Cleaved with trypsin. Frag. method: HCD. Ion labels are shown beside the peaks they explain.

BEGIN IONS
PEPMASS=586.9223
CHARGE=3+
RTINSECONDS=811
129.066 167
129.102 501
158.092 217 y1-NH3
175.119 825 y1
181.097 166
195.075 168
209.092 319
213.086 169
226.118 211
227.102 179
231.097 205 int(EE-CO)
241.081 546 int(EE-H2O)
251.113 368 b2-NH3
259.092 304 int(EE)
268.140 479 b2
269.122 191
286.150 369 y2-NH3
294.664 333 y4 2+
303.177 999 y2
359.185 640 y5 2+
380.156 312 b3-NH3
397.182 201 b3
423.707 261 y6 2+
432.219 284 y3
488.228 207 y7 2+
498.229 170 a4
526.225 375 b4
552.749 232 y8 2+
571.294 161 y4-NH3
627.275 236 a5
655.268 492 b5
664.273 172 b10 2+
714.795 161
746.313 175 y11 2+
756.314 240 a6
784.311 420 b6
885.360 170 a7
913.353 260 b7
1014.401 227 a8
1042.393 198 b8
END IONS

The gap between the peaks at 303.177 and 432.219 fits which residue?
The distance between the peaks is 129.042, which fits the residue mass of glutamate (E), 129.043.

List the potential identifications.
(pyro)-QREEEEEEEREQR
Estimated confidence: 0.99

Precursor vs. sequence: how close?
Calculated m/z 586.9224 implies an error of -0.1 ppm.